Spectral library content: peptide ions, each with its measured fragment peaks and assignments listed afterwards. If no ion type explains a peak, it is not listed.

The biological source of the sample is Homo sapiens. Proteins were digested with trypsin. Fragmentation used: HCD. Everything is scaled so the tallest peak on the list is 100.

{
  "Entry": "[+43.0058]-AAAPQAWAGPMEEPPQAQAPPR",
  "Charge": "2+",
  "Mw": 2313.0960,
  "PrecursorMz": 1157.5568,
  "peaks": [[175.119, 6, "y1"], [186.087, 17, "b2"], [226.119, 44, "int(PQ)"], [257.124, 25, "b3"], [272.171, 6, "y2"], [297.156, 75, "int(APQ)"], [328.161, 17, "int(QAQ)"], [368.193, 7, "int(AAPQ)"], [369.225, 86, "y3"], [440.261, 19, "y4"], [482.235, 11, "b5"], [483.236, 28, "int(PQAW)"], [553.273, 53, "b6"], [554.274, 56, "int(PQAWA)"], [568.321, 8, "y5"], [593.303, 12, "int(PPQAQA)"], [611.296, 15, "int(PQAWAG)"], [639.357, 7, "y6"], [739.352, 17, "b7"], [810.389, 21, "b8"], [961.521, 100, "y9"], [1029.499, 48, "y19++"], [1090.565, 21, "y10"], [1447.700, 41, "y13"], [1504.722, 85, "y14"], [1575.763, 49, "y15"], [1761.844, 15, "y16"], [1762.841, 20, "y16 isotope"]]
}
Confidence: secure

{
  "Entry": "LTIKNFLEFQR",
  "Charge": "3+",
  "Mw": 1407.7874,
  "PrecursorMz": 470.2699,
  "peaks": [[101.071, 15, "imm Q"], [102.055, 5, "imm E"], [112.087, 5, "imm R-NH3"], [120.081, 80, "imm F"], [158.092, 11, "y1-NH3"], [175.118, 67, "y1"], [187.144, 53, "a2"], [197.127, 5, "b2-H2O"], [215.138, 23, "b2"], [242.185, 10, "int(IK)"], [243.145, 5, "int(KN)"], [262.117, 11, "int(NF)"], [276.134, 9, "int(FQ)"], [286.149, 32, "y2-NH3"], [303.177, 25, "y2"], [356.228, 4, "int(IKN)"], [433.218, 6, "y3-NH3"], [450.245, 61, "y3"], [532.283, 5, "y8-H2O++"], [541.290, 9, "y8++"], [561.276, 16, "y4-H2O"], [579.286, 100, "y4"], [692.372, 24, "y5"], [700.400, 5, "b6-NH3"], [717.425, 16, "b6"], [839.438, 24, "y6"], [936.453, 11, "y7-NH3"], [953.484, 49, "y7"], [1081.569, 4, "y8"], [1082.580, 5, "y8 isotope"]]
}
Confidence: secure

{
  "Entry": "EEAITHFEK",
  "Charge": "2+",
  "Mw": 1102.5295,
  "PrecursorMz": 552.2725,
  "peaks": [[120.081, 11, "imm F"], [129.102, 34, "y1-H2O"], [130.087, 17, "y1-NH3"], [147.113, 39, "y1"], [231.098, 75, "a2"], [239.114, 36, "int(TH)"], [241.082, 45, "b2-H2O"], [257.140, 9, "int(HF-CO)"], [258.145, 14, "y2-H2O"], [259.093, 35, "b2"], [276.156, 14, "y2"], [285.135, 32, "int(HF)"], [312.119, 21, "b3-H2O"], [330.130, 16, "b3"], [331.170, 9, "y5++"], [352.198, 14, "int(ITH)"], [386.183, 48, "int(THF)"], [396.167, 11, "int(HFE-H2O)"], [414.178, 11, "int(HFE)"], [423.224, 58, "y3"], [478.745, 10, "y8-H2O++"], [499.268, 9, "int(ITHF)"], [515.224, 23, "int(THFE)"], [542.273, 9, "y4-H2O"], [560.283, 48, "y4"], [643.320, 13, "y5-H2O"], [661.331, 100, "y5"], [663.307, 10, "b6-H2O"], [774.416, 33, "y6"], [810.380, 8, "b7-H2O"], [845.453, 57, "y7"]]
}
Confidence: secure